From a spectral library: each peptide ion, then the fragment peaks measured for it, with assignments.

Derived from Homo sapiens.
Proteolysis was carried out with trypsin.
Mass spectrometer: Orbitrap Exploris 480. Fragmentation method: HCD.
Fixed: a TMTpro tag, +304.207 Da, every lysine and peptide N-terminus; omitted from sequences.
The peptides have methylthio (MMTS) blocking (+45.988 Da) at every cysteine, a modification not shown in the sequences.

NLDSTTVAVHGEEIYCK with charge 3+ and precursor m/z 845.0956
2590.99 (rel. 6)
2469.02 (rel. 9)
2388.55 (rel. 5)
2387.93 (rel. 6)
2023.11 (rel. 5)
1951.24 (rel. 6)
1451.65 (rel. 5)
1353.65 (rel. 5)
1328.64 (rel. 11) = y8+
1205.68 (rel. 23) = b9+
1191.58 (rel. 23) = y7+
1173.51 (rel. 6)
1164.59 (rel. 5)
1106.60 (rel. 49) = b8+
1035.57 (rel. 21) = b7+
1017.56 (rel. 11) = b7-H2O+
1007.57 (rel. 7) = a7+
1005.51 (rel. 5) = y5+
936.50 (rel. 31) = b6+
935.50 (rel. 8)
918.48 (rel. 29) = b6-H2O+
903.49 (rel. 21)
892.47 (rel. 6)
835.45 (rel. 20) = b5+
832.45 (rel. 12)
829.92 (rel. 5)
825.52 (rel. 5)
817.44 (rel. 9) = b5-H2O+
811.42 (rel. 5)
783.66 (rel. 4)
764.90 (rel. 10) = b12++
763.38 (rel. 43) = y3+
762.37 (rel. 6)
751.40 (rel. 6)
734.40 (rel. 16) = b4+
733.38 (rel. 21)
729.32 (rel. 7)
716.39 (rel. 5) = b4-H2O+
712.43 (rel. 9)
675.44 (rel. 8)
647.37 (rel. 31) = b3+
618.35 (rel. 10)
617.25 (rel. 5)
600.32 (rel. 28) = y2+
599.32 (rel. 5)
566.26 (rel. 10)
565.37 (rel. 6)
562.35 (rel. 5)
561.31 (rel. 7)
548.37 (rel. 6)
538.26 (rel. 7)
532.34 (rel. 9) = b2+
509.28 (rel. 12)
459.75 (rel. 27)
453.17 (rel. 15) = int HGEE
451.32 (rel. 23) = y1+
450.74 (rel. 28)
448.03 (rel. 4)
433.27 (rel. 7)
419.26 (rel. 19) = b1+
417.23 (rel. 4)
406.21 (rel. 6)
398.17 (rel. 10)
397.56 (rel. 4)
394.91 (rel. 4)
388.29 (rel. 10)
386.95 (rel. 5)
367.70 (rel. 5)
324.19 (rel. 8)
324.13 (rel. 9) = int HGE
323.23 (rel. 4)
316.11 (rel. 6) = int GEE
309.16 (rel. 9)
306.12 (rel. 7) = int HGE-H2O
305.21 (rel. 25) = tag ion
274.09 (rel. 9)
237.13 (rel. 5) = int VH
233.18 (rel. 13)
232.18 (rel. 5)
230.17 (rel. 19)
226.67 (rel. 10)
223.08 (rel. 4)
212.10 (rel. 8)
209.14 (rel. 6) = int VH-CO
201.12 (rel. 5) = int TV
195.09 (rel. 17) = int HG
191.05 (rel. 4)
187.07 (rel. 8) = int GE
186.08 (rel. 6)
184.62 (rel. 4)
173.70 (rel. 4)
171.11 (rel. 5) = int VA
167.09 (rel. 6) = int HG-CO
153.07 (rel. 5)
138.06 (rel. 6)
137.31 (rel. 4)
136.08 (rel. 7) = immonium Y
120.08 (rel. 6)
111.81 (rel. 4)
110.07 (rel. 100) = immonium H
Posterior probability: 99%

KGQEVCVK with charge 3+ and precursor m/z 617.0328
1540.85 (rel. 22)
1538.85 (rel. 39)
1536.85 (rel. 21)
1534.84 (rel. 16)
1533.85 (rel. 8)
1532.83 (rel. 8)
1528.82 (rel. 36)
1526.82 (rel. 27)
1508.83 (rel. 7)
1457.78 (rel. 7)
1455.79 (rel. 8)
1368.67 (rel. 7)
1299.72 (rel. 8) = b6+
1244.66 (rel. 9)
1242.66 (rel. 8)
1238.65 (rel. 7)
1150.71 (rel. 7) = b5+
1112.58 (rel. 16) = y7+
1078.63 (rel. 10)
1072.62 (rel. 14)
1071.62 (rel. 10)
1051.64 (rel. 10) = b4+
994.59 (rel. 14)
990.57 (rel. 9)
962.57 (rel. 7)
957.45 (rel. 7)
927.50 (rel. 9) = y5+
896.52 (rel. 12)
891.51 (rel. 8)
869.52 (rel. 6)
848.43 (rel. 6)
847.48 (rel. 26)
846.99 (rel. 15)
844.98 (rel. 26)
844.48 (rel. 11)
838.98 (rel. 7)
798.45 (rel. 14) = y4+
792.40 (rel. 7)
773.45 (rel. 6)
766.48 (rel. 6)
753.85 (rel. 6)
699.39 (rel. 37) = y3+
689.36 (rel. 20)
688.36 (rel. 6)
678.08 (rel. 6)
650.36 (rel. 22) = b6++
610.37 (rel. 8)
583.40 (rel. 9)
582.40 (rel. 6)
581.39 (rel. 6)
577.38 (rel. 14)
576.77 (rel. 8)
575.86 (rel. 20) = b5++
562.35 (rel. 7)
561.86 (rel. 8)
555.36 (rel. 7)
550.39 (rel. 15) = y2+
526.32 (rel. 41) = b4++
525.82 (rel. 12)
512.33 (rel. 16)
490.33 (rel. 6)
468.28 (rel. 9)
464.19 (rel. 7)
461.30 (rel. 7)
454.21 (rel. 15)
451.32 (rel. 92) = y1+
447.80 (rel. 10)
442.27 (rel. 11)
434.26 (rel. 14)
433.27 (rel. 9)
418.30 (rel. 20)
406.26 (rel. 9)
405.28 (rel. 7)
388.29 (rel. 31)
376.25 (rel. 12)
369.76 (rel. 7)
355.26 (rel. 14)
323.23 (rel. 21)
322.24 (rel. 9)
305.21 (rel. 84) = tag ion
297.20 (rel. 8)
290.18 (rel. 9)
258.11 (rel. 7)
233.18 (rel. 35)
232.18 (rel. 26)
230.17 (rel. 100)
226.67 (rel. 9)
215.14 (rel. 8)
179.17 (rel. 10)
178.17 (rel. 7)
175.12 (rel. 34)
174.15 (rel. 8)
173.15 (rel. 7)
158.09 (rel. 7)
156.08 (rel. 10)
147.11 (rel. 9)
136.08 (rel. 21)
120.08 (rel. 19)
112.05 (rel. 8)
110.07 (rel. 41)
Posterior probability: 99%